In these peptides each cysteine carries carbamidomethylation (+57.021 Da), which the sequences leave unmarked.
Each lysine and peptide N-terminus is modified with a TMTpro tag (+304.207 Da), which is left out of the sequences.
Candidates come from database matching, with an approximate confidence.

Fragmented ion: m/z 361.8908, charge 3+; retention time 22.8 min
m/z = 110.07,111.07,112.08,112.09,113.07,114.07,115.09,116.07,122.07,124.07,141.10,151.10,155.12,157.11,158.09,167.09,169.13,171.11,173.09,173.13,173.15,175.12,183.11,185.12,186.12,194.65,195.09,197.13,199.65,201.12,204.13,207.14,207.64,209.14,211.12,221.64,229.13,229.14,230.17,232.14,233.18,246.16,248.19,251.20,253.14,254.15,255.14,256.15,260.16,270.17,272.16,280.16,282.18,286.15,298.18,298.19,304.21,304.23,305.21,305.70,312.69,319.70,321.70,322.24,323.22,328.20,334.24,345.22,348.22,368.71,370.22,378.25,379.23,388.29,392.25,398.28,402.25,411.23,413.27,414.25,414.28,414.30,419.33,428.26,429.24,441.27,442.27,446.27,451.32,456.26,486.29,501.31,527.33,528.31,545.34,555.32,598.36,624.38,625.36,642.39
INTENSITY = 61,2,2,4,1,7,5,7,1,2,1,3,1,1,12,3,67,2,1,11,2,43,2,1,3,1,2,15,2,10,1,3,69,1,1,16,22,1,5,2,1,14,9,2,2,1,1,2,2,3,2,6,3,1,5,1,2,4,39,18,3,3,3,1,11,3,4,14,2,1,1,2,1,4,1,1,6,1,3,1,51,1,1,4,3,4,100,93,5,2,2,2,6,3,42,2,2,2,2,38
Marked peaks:
110.07 imm. H
112.09 imm. R-NH3
157.11 y1-H2O
158.09 y1-NH3
169.13 internal PV-CO
171.11 internal VA
173.13 internal VT-CO
175.12 y1
183.11 internal VT-H2O
197.13 internal PV
201.12 internal VT
221.64 b1²⁺
229.13 y2-NH3
246.16 y2
254.15 internal TVA-H2O
270.17 b2²⁺
272.16 internal TVA
280.16 internal PVT-H2O
298.18 internal PVT
305.21 tag ion
312.69 y6-H2O²⁺
319.70 b3²⁺
321.70 y6²⁺
328.20 y3-NH3
345.22 y3
370.22 b4²⁺
414.28 a1
428.26 y4-H2O
429.24 y4-NH3
442.27 b1
446.27 y4
527.33 y5-H2O
528.31 y5-NH3
545.34 y5
624.38 y6-H2O
625.36 y6-NH3
642.39 y6
Peptide: HPVTVAR
Reliability: 98%
Formula: C42[13C]7H83N13[15N]2O12 | Mass error: -1.4 ppm | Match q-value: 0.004 | Protein: Versican core protein (VCAN, P13611) | Organism: Homo sapiens

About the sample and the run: This sample is of Homo sapiens origin. Enzyme used for proteolysis: trypsin. Recorded with HCD fragmentation (instrument: Orbitrap Exploris 480).